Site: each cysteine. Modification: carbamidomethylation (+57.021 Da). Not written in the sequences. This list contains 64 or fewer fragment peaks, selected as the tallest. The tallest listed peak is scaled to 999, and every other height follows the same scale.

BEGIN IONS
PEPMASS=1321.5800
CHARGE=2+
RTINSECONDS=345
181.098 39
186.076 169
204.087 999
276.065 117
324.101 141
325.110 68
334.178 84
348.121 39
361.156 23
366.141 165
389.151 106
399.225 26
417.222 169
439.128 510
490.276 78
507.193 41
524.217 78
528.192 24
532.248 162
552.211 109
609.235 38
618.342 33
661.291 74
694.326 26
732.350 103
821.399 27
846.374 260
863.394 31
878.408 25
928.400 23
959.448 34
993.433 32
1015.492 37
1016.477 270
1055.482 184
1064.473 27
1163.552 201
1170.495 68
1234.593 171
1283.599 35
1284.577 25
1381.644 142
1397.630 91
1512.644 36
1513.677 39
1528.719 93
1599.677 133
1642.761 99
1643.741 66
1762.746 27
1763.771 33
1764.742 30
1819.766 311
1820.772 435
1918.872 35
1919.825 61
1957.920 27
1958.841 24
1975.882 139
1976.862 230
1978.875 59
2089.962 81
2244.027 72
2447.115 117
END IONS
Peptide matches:
- YCDLLGVSYGDNLDCYNQRPFA at M+2: secure, 98%
Molecular formula: C115H166N30O38S2; Calculated mass: 2639.1421 Da; Intensity explained: 36%; Bonds covered: 14 of 21; Precursor neutral mass: 2641.145 Da (M+2 peak)
Peaks accounted for:
* 439.13 = b3
* 1820.77 = y15 isotope
* 1819.77 = y15
* 1055.48 = y8
* 324.10 = b2
* 1975.88 = y17
* 552.21 = b4
* 389.15 = int. CDL
* 1397.63 = y11
* 334.18 = y3
* 524.22 = a4
* 490.28 = y4
* 1170.50 = y9
* 1512.64 = y12
* 1918.87 = y16
* 1283.60 = y10
* 618.34 = y5
* 821.40 = b7
* 399.23 = int. DLLG
* 878.41 = y7-NH3
* 1958.84 = y17-NH3

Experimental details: Experimental condition: organism: Mus musculus; material: feces. The protease here was trypsin. Which instrument? Q Exactive.